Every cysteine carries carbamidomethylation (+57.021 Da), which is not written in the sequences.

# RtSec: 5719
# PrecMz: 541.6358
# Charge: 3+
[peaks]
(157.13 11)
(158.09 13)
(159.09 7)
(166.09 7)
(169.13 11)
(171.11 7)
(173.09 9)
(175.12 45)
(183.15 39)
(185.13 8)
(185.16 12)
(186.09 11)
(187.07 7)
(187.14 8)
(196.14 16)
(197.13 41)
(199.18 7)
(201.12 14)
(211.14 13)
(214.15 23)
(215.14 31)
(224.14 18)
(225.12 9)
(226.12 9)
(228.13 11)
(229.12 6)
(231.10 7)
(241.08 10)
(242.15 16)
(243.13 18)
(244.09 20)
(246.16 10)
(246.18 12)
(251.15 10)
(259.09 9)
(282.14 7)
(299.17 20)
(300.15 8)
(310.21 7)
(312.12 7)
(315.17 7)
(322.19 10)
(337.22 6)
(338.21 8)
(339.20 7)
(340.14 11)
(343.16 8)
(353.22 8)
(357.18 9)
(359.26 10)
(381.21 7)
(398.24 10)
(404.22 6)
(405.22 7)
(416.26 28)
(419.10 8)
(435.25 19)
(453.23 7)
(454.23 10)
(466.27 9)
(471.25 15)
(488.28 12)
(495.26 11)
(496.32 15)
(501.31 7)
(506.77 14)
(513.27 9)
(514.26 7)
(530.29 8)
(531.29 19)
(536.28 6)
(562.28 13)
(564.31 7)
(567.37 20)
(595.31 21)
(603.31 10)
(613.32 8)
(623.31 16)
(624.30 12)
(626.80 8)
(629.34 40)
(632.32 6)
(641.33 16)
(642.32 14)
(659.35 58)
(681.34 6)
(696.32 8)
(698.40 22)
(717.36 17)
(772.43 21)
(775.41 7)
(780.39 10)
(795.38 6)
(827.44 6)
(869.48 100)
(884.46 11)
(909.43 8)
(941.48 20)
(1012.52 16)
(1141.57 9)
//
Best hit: QGIVDQIPIQDIQR
Confidence: 90%
PTMs: none
Formula: C70H119N21O23
Precursor error: +4.2 ppm
Explained intensity: 34%
Backbone bonds with an ion: 11 of 13
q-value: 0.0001
Stretches of unproven order: Q1-G2, I12-Q13
Assigned peaks: a2 (158.09), y1 (175.12), b2 (186.09), b3-NH3 (282.14), b3 (299.17), int. QIP (339.20), int. VDQ (343.16), int. DQI (357.18), b4-NH3 (381.21), b4 (398.24), y3 (416.26), y7(2+) (435.25), int. DQIP (454.23), b5-H2O (495.26), b5 (513.27), y4-NH3 (514.26), y4 (531.29), b6-H2O (623.31), b6-NH3 (624.30), b6 (641.33), y5-NH3 (642.32), y5 (659.35), y6 (772.43), y7 (869.48)
Probably mixed in: QLIEEAGGEMAHLVK [z=3] - b2 (242.15), y2 (246.18), y3 (359.26), y4 (496.32), b5 (613.32), y6 (698.40), y7 (827.44), y8 (884.46), y9 (941.48), y10 (1012.52), y11 (1141.57)

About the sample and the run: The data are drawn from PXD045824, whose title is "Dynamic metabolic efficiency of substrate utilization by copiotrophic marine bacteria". The study covers Alteromonas macleodii and Ruegeria pomeroyi DSS-3. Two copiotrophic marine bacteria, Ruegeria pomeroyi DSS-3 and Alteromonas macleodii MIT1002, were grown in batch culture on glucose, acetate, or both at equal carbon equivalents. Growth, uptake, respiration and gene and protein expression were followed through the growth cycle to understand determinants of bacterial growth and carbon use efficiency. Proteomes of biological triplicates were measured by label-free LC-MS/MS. Protease: trypsin. What were the spectra measured on? Orbitrap Fusion.